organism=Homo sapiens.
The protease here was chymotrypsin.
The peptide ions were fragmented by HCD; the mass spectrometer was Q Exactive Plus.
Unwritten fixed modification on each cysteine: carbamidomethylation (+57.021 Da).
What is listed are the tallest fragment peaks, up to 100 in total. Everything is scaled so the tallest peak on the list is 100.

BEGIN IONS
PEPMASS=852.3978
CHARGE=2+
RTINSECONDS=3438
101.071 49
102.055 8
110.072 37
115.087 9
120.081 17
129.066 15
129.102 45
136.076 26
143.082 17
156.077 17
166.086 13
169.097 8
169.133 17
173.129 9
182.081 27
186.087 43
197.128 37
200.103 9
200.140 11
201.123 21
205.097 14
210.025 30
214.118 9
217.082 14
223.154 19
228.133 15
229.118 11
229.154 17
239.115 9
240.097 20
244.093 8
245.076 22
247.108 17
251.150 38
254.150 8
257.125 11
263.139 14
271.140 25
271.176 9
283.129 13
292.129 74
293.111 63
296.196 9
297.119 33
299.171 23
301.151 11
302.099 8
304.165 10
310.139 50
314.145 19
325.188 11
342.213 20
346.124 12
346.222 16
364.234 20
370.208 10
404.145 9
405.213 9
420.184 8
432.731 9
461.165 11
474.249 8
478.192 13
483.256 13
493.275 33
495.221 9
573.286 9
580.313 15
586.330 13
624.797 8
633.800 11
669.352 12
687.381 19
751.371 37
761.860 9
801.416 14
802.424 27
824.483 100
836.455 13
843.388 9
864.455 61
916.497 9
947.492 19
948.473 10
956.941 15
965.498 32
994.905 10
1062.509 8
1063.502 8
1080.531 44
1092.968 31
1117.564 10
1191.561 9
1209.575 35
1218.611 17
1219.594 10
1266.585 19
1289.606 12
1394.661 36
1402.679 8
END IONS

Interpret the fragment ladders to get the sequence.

In neutral form, the 2+ precursor at m/z 852.3978 has a mass of 1702.781 Da.

y fragments, read from the C-terminus, starting with one water and one proton (19.018):
y1 182.081: +163.063 = Y
y2 310.139: +128.058 = Q
y4 495.221: +185.082 = a gap (could be A + N, or G + Q, in either order)
Last y -> MH+ (whole peptide): 1208.57 = an unread stretch

From a start of one proton (1.007), the b ions read from the N-terminal end:
b2 251.150: +250.143 = a gap (could be H + L/I, in either order)
b3 364.234: +113.084 = L/I
b4 493.275: +129.041 = E
b5 580.313: +87.038 = S
b7 751.371: +171.058 = a gap (could be G + N, in either order)
b8 864.455: +113.084 = L/I
b9 965.498: +101.043 = T
b10 1080.531: +115.033 = D
b11 1209.575: +129.044 = E
b12 1266.585: +57.010 = G
b13 1394.661: +128.076 = Q
Gap from the last b ion to MH+ - H2O: 291.12 = a gap (could be Q + Y, in either order)

That gives (250.143 Da)LES(171.058 Da)LTDEGQQY; these steps do not settle the rest. Mass does not tell L from I, so L stands for either.

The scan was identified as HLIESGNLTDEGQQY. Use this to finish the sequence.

The gap of 250.143 is HL, calculated 250.143.
The gap of 171.058 is GN, calculated 171.064.
The whole peptide comes to 1702.780 Da, against 1702.781 measured.

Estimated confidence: almost certain
Peak assignments:
182.081  y1
310.139  y2
495.221  y4
251.150  b2
364.234  b3
493.275  b4
580.313  b5
751.371  b7
864.455  b8
432.731  b8++
965.498  b9
483.256  b9++
1080.531  b10
1209.575  b11
1266.585  b12
633.800  b12++
1394.661  b13
761.860  b14++
292.129  y2-H2O
293.111  y2-NH3
420.184  y3-H2O
478.192  y4-NH3
346.222  b3-H2O
947.492  b9-H2O
948.473  b9-NH3
474.249  b9-H2O++
1062.509  b10-H2O
1063.502  b10-NH3
1191.561  b11-H2O
624.797  b12-H2O++
223.154  a2
843.388  parent-H2O++
302.099  int(DEG)
314.145  int(GQQ)
346.124  int(TDE)
101.071  imm. Q
102.055  imm. E
110.072  imm. H
136.076  imm. Y